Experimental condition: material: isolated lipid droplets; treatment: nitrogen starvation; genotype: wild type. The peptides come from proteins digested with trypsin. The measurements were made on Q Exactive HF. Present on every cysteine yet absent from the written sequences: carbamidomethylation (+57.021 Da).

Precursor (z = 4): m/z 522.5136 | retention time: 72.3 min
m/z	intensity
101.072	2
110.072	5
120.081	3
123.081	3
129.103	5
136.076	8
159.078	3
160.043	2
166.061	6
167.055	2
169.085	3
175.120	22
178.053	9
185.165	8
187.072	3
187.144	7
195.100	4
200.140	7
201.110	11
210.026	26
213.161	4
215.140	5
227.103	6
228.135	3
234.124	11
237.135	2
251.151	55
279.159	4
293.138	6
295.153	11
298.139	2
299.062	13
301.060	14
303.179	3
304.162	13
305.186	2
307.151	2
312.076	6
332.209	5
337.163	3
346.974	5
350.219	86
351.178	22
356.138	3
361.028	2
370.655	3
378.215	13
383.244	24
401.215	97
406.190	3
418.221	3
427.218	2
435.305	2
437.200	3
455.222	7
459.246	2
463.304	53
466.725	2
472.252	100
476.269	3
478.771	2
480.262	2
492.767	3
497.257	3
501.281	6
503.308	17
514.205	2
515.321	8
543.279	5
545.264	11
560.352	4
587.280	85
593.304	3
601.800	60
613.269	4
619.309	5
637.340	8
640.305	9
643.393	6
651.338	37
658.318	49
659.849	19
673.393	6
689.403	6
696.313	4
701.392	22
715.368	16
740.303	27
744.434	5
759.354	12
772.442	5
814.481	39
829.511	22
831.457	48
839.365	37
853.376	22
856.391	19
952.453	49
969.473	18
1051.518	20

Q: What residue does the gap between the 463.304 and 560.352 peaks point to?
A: Between the peaks lies a gap of 97.048, matching proline (P), for which the residue mass is 97.053.

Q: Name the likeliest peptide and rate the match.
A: LHVLPEASHW(+31.99)VQADAPER
ID confidence: very likely, 90%
Could also be: none

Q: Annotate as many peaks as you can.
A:
101.072,immonium Q
110.072,immonium H
159.078,AS internal
175.120,y1
185.165,VL-CO internal
187.072,AD internal
200.140,VQ-CO internal
201.110,y3++
213.161,VL internal
227.103,PE internal
228.135,VQ internal
237.135,HV internal
251.151,b2
298.139,PEA internal
304.162,y2
332.209,b3-H2O
350.219,b3
356.138,HW(+31.99) internal
401.215,y3
435.305,a4
455.222,y4-NH3
463.304,b4
472.252,y4
492.767,b9++
514.205,ASHW(+31.99) internal
560.352,b5
587.280,y5
601.800,b10++
640.305,y6-H2O
651.338,b11++
658.318,y6
689.403,b6
715.368,b12++
740.303,PEASHW(+31.99) internal